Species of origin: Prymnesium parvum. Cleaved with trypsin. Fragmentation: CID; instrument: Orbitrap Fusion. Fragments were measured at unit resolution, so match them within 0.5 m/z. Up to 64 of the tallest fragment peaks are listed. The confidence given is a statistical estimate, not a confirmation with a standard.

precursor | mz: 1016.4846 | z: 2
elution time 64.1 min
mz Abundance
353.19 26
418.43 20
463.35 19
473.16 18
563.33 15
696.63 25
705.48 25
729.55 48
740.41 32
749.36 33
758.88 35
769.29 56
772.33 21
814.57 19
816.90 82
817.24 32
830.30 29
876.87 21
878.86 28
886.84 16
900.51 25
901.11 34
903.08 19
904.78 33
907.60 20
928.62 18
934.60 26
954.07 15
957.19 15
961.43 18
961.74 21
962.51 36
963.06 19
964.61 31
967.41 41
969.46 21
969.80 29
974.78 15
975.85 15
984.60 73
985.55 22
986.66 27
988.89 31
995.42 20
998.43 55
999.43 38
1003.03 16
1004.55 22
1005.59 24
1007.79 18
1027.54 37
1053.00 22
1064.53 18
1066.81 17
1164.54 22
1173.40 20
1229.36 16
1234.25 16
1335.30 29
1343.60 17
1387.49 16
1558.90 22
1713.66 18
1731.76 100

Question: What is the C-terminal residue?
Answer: Lysine [K].

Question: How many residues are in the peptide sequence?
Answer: A total of 19 residues.

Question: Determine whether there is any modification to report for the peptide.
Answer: Yes, the peptide is modified: oxidation on M9 and oxidation on M14.

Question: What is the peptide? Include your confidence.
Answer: TGTLTTNQM[+15.9949]TVVSM[+15.9949]AYPGK 99%

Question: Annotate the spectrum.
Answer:
729.55  y13(2+)
769.29  y7
817.24  b8
830.30  y15(2+)
886.84  y16(2+)
967.41  y9
1164.54  b11
1343.60  y12
1713.66  b16-H2O
1731.76  b16

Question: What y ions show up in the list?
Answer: y7, y9, y12, y13, y15 and y16.

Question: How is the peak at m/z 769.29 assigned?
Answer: At m/z 769.29 the ion is y7, which denotes the last 7 residues (SMAYPGK), charge 1+.

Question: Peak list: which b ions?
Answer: b8, b11 and b16.

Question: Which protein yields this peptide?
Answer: P-type Ca(2+) transporter (AB1Y20_021595, A0AB34JMQ3), residues 398 to 416.